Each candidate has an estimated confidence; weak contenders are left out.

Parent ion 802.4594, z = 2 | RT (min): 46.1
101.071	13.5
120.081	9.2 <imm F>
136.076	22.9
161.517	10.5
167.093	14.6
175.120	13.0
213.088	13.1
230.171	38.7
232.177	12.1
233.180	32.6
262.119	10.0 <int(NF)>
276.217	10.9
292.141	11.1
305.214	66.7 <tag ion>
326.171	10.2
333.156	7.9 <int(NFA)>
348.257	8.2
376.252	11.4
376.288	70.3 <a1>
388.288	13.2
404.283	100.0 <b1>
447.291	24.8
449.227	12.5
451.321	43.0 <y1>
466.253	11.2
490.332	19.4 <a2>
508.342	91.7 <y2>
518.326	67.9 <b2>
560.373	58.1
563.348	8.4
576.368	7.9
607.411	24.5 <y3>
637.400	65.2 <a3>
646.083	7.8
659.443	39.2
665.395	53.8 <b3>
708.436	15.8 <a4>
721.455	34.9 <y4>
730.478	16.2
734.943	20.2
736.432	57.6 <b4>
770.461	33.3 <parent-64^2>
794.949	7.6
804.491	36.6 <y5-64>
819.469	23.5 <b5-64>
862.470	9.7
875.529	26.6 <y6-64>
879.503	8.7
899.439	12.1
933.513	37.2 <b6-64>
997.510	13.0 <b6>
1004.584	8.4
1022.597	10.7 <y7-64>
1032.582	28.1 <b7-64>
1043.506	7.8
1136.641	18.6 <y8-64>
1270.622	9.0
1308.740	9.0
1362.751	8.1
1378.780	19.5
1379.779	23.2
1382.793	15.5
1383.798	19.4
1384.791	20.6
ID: (tmtpro)-VNFAM(ox)NVGK(tmtpro)
Reliability: confident
Calculated mass: 1602.9049 Da
From protein: Pyruvate kinase PKM (PKM, P14618)
Protein positions: 490-498
Organism: Homo sapiens
Observed mass: 1602.904 Da

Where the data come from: Species sampled: Homo sapiens. Time-resolved IMPRINTS-CETSA was used to profile changes in protein thermal stability and abundance in HEK293 cells treated with urolithin. Cells from three biological replicates treated with DMSO or urolithin for 30 min, 2 h, 6 h and 12 h were heated and multiplexed with TMT16 labels, and each multiplex was fractionated before LC-MS. Sample details: strain: HEK293; material: cells; fraction: 18. The sample was digested using trypsin. Fragment spectra were generated by HCD and measured on Q Exactive.